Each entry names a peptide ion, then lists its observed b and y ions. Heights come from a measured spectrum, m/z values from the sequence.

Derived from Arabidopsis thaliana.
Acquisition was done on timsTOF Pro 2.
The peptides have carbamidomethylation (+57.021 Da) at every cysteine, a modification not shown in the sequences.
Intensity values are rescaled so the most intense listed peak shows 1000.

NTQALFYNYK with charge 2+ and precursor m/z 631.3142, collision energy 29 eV
310.18 (1000) [y2] 344.16 (183) [b3]
415.19 (349) [b4] 424.22 (835) [y3]
528.28 (542) [b5] 587.28 (491) [y4]
675.35 (271) [b6] 734.35 (385) [y5]
847.43 (349) [y6] 918.47 (367) [y7]
1046.53 (312) [y8]

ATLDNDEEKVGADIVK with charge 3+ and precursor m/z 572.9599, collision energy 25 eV
601.82 (808) [y11²⁺] 602.35 (459) [y6]
658.84 (488) [y12²⁺] 701.42 (419) [y7]
716.35 (1000) [y13²⁺] 772.89 (604) [y14²⁺]
823.42 (948) [y15²⁺] 888.36 (70) [b8]
958.56 (570) [y9]

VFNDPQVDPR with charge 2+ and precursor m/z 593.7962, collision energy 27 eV
272.17 (644) [y2] 361.19 (931) [b3]
387.20 (644) [y3] 476.21 (752) [b4]
573.27 (644) [b5] 701.33 (644) [b6]
711.38 (1000) [y6] 826.41 (584) [y7]
940.45 (852) [y8] 1087.52 (762) [y9]

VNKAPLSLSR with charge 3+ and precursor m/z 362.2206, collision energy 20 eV
262.15 (505) [y2] 342.21 (446) [b3]
375.24 (630) [y3] 413.25 (440) [b4]
436.27 (701) [y8²⁺] 462.27 (647) [y4]
493.29 (652) [y9²⁺] 510.30 (511) [b5]
575.35 (473) [y5] 672.40 (1000) [y6]
743.44 (636) [y7] 871.54 (310) [y8]

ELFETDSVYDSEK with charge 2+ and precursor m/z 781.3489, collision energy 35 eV
390.20 (533) [b3] 478.21 (448) [y4]
620.29 (609) [b5] 641.28 (1000) [y5]
827.38 (267) [y7] 942.41 (590) [y8]
1043.45 (638) [y9] 1172.50 (810) [y10]
1319.56 (248) [y11]

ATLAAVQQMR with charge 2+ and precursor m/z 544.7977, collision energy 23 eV
286.18 (792) [b3] 306.16 (51) [y2]
357.21 (1000) [b4] 428.25 (691) [b5]
434.22 (680) [y3] 527.32 (472) [b6]
562.28 (787) [y4] 661.35 (624) [y5]
732.38 (854) [y6] 803.42 (466) [y7]
916.50 (668) [y8]

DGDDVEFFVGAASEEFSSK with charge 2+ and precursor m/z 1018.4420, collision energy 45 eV
288.08 (538) [b3] 403.11 (286) [b4]
468.25 (599) [y4] 502.18 (735) [b5]
597.29 (884) [y5] 631.22 (333) [b6]
778.29 (626) [b7] 813.36 (653) [y7]
884.40 (136) [y8] 925.36 (714) [b8]
955.44 (136) [y9] 1012.46 (1000) [y10]
1024.43 (667) [b9] 1081.45 (401) [b10]
1111.53 (538) [y11] 1152.48 (252) [b11]
1258.59 (68) [y12] 1405.66 (150) [y13]
1534.71 (388) [y14]

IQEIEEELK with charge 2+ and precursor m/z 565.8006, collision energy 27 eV
242.15 (1000) [b2] 371.19 (717) [b3]
484.28 (474) [b4] 518.28 (132) [y4]
647.32 (408) [y5] 760.41 (816) [y6]
889.45 (566) [y7] 1017.51 (974) [y8]

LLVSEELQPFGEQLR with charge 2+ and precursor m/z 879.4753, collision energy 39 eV
326.24 (648) [b3] 416.26 (612) [y3]
545.30 (566) [y4] 602.33 (1000) [y5]
671.36 (469) [b6] 749.39 (291) [y6]
784.45 (143) [b7] 846.45 (725) [y7]
912.50 (393) [b8] 974.51 (357) [y8]
1087.59 (51) [y9] 1216.63 (316) [y10]
1432.71 (592) [y12]

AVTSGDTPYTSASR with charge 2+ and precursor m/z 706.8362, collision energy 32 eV
416.21 (872) [b5] 521.27 (752) [y5]
531.24 (421) [b6] 632.29 (1000) [b7]
781.38 (534) [y7] 882.43 (256) [y8]
892.40 (211) [b9] 997.46 (534) [y9]
1054.48 (353) [y10] 1242.56 (188) [y12]